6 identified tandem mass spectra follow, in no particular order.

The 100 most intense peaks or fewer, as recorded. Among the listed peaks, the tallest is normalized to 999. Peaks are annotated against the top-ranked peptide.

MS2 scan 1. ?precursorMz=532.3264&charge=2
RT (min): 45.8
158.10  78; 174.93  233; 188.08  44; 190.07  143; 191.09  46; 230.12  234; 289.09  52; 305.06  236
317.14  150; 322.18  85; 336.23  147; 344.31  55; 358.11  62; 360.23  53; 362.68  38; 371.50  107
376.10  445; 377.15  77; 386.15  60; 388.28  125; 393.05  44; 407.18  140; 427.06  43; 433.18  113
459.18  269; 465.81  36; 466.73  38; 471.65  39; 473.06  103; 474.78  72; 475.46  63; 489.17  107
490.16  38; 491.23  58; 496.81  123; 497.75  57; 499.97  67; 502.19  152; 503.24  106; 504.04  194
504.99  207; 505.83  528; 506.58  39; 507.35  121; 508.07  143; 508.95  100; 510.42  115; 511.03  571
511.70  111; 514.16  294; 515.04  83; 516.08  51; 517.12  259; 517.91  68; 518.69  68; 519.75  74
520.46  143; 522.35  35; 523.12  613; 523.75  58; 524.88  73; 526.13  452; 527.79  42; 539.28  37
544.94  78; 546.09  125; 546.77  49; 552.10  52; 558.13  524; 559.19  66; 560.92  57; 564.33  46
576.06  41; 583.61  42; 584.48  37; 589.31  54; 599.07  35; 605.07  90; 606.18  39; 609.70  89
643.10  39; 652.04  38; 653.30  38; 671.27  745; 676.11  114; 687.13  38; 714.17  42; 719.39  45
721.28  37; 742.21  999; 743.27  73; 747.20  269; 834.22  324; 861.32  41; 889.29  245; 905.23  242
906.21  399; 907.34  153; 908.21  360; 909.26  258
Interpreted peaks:
| m/z | ion |
|---|---|
| 174.93 | y1 +R |
| 393.05 | y3 +AF |
| 605.07 | y5 +VI |
| 676.11 | y6 +A |
| 747.20 | y7 +A |
| 317.14 | b1 +(tmt)-S |
| 459.18 | b3 +AA |
| 558.13 | b4 +V |
| 671.27 | b5 +I |
| 742.21 | b6 +A |
| 889.29 | b7 +F |
| 653.30 | b5-H2O |
| 289.09 | a1 |
| 861.32 | a7 |
| 523.12 | prec-H2O^2+ |
| 559.19 | b4 M+1 |
| 606.18 | y5 M+1 |
| 743.27 | b6 M+1 |
Possible sequences:
1) (tmt)-SAAVIAFR, probability 0.99
Theoretical neutral mass: 1062.6389 Da
Mass error: -0.6 ppm
Protein match: Neurofibromin (Nf1, Q04690)
Neutral mass: 1062.638 Da

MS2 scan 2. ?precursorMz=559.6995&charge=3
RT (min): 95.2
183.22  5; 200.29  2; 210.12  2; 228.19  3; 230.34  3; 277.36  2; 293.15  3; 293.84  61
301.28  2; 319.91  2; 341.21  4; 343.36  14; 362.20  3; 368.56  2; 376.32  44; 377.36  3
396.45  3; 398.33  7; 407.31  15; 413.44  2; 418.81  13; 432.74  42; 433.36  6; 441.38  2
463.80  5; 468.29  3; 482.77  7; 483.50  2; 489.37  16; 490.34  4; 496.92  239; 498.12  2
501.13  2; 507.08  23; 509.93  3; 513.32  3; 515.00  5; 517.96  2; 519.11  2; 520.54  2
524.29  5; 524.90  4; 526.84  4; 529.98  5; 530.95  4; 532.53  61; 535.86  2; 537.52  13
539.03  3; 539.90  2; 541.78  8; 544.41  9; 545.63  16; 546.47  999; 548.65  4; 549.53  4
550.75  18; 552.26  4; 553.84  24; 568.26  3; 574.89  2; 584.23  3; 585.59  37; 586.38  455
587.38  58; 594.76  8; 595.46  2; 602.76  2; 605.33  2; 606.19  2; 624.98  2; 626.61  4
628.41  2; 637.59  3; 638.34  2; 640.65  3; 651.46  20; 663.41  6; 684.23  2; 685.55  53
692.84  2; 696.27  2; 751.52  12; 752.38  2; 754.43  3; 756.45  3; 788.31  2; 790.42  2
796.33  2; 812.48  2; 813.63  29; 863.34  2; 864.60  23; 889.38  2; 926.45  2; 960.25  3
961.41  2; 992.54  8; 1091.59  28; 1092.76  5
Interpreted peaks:
| m/z | ion |
|---|---|
| 586.38 | y3 +PLK(tmt) |
| 293.84 | y3^2+ |
| 685.55 | y4 +V |
| 813.63 | y5 +Q |
| 864.60 | b6 |
| 432.74 | b6^2+ |
| 496.92 | b7^2+ +Q |
| 1091.59 | b8 +V |
| 546.47 | b8^2+ |
| 651.46 | b10^2+ +PL |
| 553.84 | prec-H2O^3+ |
| 587.38 | y3 M+1 |
| 1092.76 | b8 M+1 |
Possible sequences:
1) (tmt)-THLGLIQVPLK(tmt), probability 0.99
Theoretical neutral mass: 1676.0755 Da
Mass error: +0.7 ppm
Protein match: TBC1 domain family, member 19 (Tbc1d19, Q8VDV7)
Neutral mass: 1676.077 Da

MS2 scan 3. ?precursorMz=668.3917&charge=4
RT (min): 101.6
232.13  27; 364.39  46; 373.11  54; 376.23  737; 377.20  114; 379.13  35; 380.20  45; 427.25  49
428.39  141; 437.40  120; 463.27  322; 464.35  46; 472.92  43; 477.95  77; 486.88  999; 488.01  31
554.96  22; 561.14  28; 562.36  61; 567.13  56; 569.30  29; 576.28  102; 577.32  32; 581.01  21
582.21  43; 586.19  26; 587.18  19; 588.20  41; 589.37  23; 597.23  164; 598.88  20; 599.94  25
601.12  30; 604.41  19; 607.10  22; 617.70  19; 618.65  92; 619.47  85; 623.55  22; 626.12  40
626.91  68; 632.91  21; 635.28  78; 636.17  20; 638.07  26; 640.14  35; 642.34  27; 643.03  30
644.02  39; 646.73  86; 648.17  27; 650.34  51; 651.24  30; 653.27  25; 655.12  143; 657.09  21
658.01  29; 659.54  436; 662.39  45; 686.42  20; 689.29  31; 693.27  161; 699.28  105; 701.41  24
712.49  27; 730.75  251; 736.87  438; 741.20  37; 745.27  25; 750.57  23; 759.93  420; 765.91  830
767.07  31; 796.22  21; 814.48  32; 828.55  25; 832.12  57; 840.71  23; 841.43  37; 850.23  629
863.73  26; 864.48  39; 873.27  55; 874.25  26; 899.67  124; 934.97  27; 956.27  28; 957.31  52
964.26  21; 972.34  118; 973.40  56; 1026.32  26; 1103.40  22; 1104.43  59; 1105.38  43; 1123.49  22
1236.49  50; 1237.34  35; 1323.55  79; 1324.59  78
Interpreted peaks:
| m/z | ion |
|---|---|
| 376.23 | y1 +K(tmt) |
| 463.27 | y2 +S |
| 576.28 | y3 +L |
| 689.29 | y4 +L |
| 701.41 | y12^2+ |
| 850.23 | y15^2+ +PTV |
| 745.27 | b6 |
| 972.34 | b8 +QV |
| 486.88 | b8^2+ |
| 569.30 | b4-H2O |
| 437.40 | y6^2+ or b7^2+ |
| 899.67 | y16^2+ or b17^2+ |
| 377.20 | y1 M+1 |
| 464.35 | y2 M+1 |
| 577.32 | y3 M+1 |
| 973.40 | b8 M+1 |
Possible sequences:
1) (tmt)-AASQGTQVPTVTEGVAAALLLSK(tmt), probability 0.99
Theoretical neutral mass: 2669.5369 Da
Mass error: +0.3 ppm
Protein match: Stalled ribosome sensor GCN1 (Gcn1, E9PVA8)
Neutral mass: 2669.538 Da

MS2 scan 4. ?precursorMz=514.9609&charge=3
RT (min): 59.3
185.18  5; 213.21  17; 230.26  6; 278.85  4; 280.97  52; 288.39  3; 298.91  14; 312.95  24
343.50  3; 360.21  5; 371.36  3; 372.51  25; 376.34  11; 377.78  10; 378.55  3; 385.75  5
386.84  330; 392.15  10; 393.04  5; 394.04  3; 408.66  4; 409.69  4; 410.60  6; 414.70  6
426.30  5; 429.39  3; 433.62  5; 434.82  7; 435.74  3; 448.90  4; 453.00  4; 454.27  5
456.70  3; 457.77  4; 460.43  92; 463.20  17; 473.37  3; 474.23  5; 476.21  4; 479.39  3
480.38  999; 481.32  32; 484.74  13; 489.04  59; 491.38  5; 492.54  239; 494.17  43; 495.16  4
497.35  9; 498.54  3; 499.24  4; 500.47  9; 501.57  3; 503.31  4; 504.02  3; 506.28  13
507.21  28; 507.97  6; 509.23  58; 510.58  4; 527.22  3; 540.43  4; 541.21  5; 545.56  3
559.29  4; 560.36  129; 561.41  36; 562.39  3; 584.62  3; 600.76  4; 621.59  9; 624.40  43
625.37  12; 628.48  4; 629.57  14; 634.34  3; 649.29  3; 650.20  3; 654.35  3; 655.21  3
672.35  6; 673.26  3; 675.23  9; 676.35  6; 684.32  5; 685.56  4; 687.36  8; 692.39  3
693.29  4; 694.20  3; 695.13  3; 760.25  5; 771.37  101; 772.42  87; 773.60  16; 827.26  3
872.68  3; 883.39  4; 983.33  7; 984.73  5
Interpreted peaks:
| m/z | ion |
|---|---|
| 560.36 | y3 +PSK(tmt) |
| 386.84 | y5^2+ +PD |
| 460.43 | y6^2+ +F |
| 624.40 | b4 |
| 312.95 | b4^2+ |
| 771.37 | b5 +F |
| 492.54 | b7^2+ +PD |
| 509.23 | prec-H2O^3+ |
| 561.41 | y3 M+1 |
| 625.37 | b4 M+1 |
Possible sequences:
1) (tmt)-SHGIFPDPSK(tmt), probability 0.99
Theoretical neutral mass: 1541.8608 Da
Mass error: +0.1 ppm
Protein match: Protein piccolo (Pclo, Q9QYX7)
Neutral mass: 1541.861 Da

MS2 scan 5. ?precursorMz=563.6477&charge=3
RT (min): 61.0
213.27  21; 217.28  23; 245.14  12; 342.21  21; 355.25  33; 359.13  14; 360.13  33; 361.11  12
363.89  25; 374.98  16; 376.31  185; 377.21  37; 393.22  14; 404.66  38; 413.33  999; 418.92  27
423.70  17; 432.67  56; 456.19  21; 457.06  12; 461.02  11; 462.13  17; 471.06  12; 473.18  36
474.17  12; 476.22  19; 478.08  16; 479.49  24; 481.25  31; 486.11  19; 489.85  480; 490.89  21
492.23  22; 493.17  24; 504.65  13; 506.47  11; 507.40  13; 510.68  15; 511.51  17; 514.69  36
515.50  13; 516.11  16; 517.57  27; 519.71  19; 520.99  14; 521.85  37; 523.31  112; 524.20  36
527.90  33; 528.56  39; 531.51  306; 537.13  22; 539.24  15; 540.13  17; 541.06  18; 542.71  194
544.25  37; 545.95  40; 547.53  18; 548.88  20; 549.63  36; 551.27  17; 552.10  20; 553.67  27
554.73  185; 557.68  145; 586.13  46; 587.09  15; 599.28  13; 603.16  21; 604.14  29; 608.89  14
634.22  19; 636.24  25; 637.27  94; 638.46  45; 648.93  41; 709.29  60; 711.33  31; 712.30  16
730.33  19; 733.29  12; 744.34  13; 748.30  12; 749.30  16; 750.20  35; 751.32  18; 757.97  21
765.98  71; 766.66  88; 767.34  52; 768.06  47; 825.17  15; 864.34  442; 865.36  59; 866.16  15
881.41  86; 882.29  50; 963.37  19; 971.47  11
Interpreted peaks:
| m/z | ion |
|---|---|
| 376.31 | y3 +NSR |
| 363.89 | y6^2+ +PRP |
| 413.33 | y7^2+ +V |
| 492.23 | b2 +(tmt)-YV |
| 636.24 | b4 +GS |
| 864.34 | b6 +LD |
| 757.97 | b12^2+ |
| 557.68 | prec-H2O^3+ |
| 377.21 | y3 M+1 |
| 865.36 | b6 M+1 |
Possible sequences:
1) (tmt)-YVGSLDVPRPNSR, probability 0.99
Theoretical neutral mass: 1687.9209 Da
Mass error: +0.2 ppm
Protein match: Carboxyl-terminal PDZ ligand of neuronal nitric oxide synthase protein (Nos1ap, Q9D3A8)
Neutral mass: 1687.921 Da

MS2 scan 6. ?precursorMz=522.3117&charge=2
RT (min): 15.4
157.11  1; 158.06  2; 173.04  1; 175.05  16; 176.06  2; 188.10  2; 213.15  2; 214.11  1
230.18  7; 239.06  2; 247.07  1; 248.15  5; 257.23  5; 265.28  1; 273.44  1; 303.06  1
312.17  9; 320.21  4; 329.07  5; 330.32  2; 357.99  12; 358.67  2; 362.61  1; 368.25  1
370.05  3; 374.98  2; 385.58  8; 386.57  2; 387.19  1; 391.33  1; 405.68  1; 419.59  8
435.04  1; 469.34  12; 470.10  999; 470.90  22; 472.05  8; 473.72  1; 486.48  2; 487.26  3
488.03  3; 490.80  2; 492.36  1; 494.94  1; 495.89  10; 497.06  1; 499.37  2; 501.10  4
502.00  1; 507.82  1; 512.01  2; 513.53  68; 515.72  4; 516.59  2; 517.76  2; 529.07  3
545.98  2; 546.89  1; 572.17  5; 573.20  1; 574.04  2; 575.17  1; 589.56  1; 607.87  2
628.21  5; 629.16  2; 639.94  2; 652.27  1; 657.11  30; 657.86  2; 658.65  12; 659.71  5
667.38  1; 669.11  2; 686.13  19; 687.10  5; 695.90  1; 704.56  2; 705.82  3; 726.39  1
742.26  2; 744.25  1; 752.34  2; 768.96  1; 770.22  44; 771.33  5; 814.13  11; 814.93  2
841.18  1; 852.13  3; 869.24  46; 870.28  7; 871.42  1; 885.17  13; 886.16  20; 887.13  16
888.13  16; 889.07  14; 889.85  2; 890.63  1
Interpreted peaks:
| m/z | ion |
|---|---|
| 657.11 | b4 |
| 770.22 | b5 +L |
| 869.24 | b6 +V |
| 771.33 | b5 M+1 |
| 870.28 | b6 M+1 |
Possible sequences:
1) (tmt)-QNGQLVR, probability 0.90
Theoretical neutral mass: 1042.6086 Da
Mass error: +0.2 ppm
Protein match: Mitochondrial fission factor (Mff, Q6PCP5)
Neutral mass: 1042.609 Da

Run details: The sample derives from Mus musculus. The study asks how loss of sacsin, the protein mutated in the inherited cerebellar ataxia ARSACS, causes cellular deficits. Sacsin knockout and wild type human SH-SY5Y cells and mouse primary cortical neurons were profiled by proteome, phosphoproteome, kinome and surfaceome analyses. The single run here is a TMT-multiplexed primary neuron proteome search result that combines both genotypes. Proteolysis was carried out with trypsin. MS/MS fragmentation: CID. Expect fragment mass errors of up to 0.5 m/z.